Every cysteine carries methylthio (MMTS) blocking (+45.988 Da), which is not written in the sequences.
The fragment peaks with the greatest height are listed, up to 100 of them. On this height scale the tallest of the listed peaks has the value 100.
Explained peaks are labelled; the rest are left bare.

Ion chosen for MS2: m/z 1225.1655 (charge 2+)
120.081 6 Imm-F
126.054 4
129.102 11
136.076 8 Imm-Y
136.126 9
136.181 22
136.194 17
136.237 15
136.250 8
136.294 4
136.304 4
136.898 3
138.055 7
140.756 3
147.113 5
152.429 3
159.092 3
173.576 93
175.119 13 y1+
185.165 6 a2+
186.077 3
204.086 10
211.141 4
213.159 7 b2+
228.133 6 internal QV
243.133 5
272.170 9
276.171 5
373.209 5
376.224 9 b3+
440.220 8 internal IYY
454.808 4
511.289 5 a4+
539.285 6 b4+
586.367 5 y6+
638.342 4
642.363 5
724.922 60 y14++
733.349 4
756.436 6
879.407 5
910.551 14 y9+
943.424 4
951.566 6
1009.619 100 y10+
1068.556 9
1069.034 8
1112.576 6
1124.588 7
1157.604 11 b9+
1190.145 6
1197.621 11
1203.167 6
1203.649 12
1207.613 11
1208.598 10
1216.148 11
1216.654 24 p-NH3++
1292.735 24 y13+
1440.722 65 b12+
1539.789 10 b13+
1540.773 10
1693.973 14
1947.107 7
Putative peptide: VIYYVFTDRPADVPQVILGAGR, highly likely
Error: -0.0 ppm; Matched intensity: 48%; Cleavages seen: 9 of 21; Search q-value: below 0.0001; Protein match: Histo-blood group ABO system transferase (Abo, P38649); Organism: Mus musculus; Neutral mass: 2448.316 Da

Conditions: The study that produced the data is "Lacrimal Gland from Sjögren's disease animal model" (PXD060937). The biological source of the sample is Mus musculus. Sample details: material: lacrimal gland; strain: NOR/LtJ (NOD-derived); health: Sjögren's disease model (dry eye); time: 38 weeks of age; extract: urea lysate, S-Trap tryptic digest. Protease used: trypsin. Mass spectrometer Orbitrap Fusion ETD, fragmentation HCD.